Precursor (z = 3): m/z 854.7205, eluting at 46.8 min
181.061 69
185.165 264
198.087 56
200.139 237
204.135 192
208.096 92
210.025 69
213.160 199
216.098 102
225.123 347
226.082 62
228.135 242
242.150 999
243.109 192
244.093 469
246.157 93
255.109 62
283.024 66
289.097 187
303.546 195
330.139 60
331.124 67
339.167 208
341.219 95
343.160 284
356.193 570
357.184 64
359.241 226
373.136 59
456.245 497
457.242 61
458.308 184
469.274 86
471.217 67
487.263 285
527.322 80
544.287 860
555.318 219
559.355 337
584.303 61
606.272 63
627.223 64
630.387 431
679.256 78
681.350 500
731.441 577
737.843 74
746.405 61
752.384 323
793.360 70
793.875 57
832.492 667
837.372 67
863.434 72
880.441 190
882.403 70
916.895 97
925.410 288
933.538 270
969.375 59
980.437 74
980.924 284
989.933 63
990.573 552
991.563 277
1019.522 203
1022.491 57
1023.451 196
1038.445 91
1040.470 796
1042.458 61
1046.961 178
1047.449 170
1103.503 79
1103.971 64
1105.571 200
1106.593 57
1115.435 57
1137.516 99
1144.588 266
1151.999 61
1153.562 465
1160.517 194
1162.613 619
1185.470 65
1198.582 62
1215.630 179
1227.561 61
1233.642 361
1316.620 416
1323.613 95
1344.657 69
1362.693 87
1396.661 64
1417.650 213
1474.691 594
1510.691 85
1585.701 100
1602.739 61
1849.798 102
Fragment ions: 204.135 y2 +GK, 487.263 y4 +PW, 544.287 y5 +G, 681.350 y6 +H, 752.384 y7 +A, 880.441 y8 +Q, 1040.470 y9 +C(cam), 1153.562 y10 +I, 1316.620 y11 +Y, 1417.650 y12 +T, 1474.691 y13 +G, 737.843 y13^2, 1602.739 y14 +Q, 1849.798 y16 +SC(cam), 925.410 y16^2, 989.933 y17^2 +Q(deam), 1047.449 y18^2 +D, 1103.971 y19^2 +L, 242.150 b2 +IQ, 356.193 b3 +N, 469.274 b4 +L, 584.303 b5 +D, 1038.445 b18^2, 1023.451 y9-NH3, 1585.701 y14-NH3, 793.360 y14-NH3^2, 916.895 y16-NH3^2, 980.924 y17-H2O^2, 1151.999 y20-H2O^2, 225.123 b2-NH3, 339.167 b3-NH3, 200.139 internal NL-CO, 228.135 internal NL, 243.109 internal QN, 289.097 internal C(cam)Q, 343.160 internal NLD, 471.217 internal QNLD
Top candidate: IQNLDQ(deam)SC(cam)QGTYIC(cam)QAHGPWGK
Confidence: 80%
Other candidates: IQNLDQSC(cam)QGTYIC(cam)QAHGPWGK at M+1, probability 20%
Protein: Basement membrane-specific heparan sulfate proteoglycan core protein (HSPG2, P98160) | Observed mass: 2561.140 Da

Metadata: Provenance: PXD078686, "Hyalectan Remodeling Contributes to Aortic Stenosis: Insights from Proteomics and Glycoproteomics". Species: Homo sapiens. Sample details: material: aortic valve leaflet; extract: 4 M guanidine hydrochloride extract (core matrisome), deglycosylated. The proteins were cleaved with trypsin. Spectra were acquired by HCD fragmentation; the instrument was Q Exactive HF.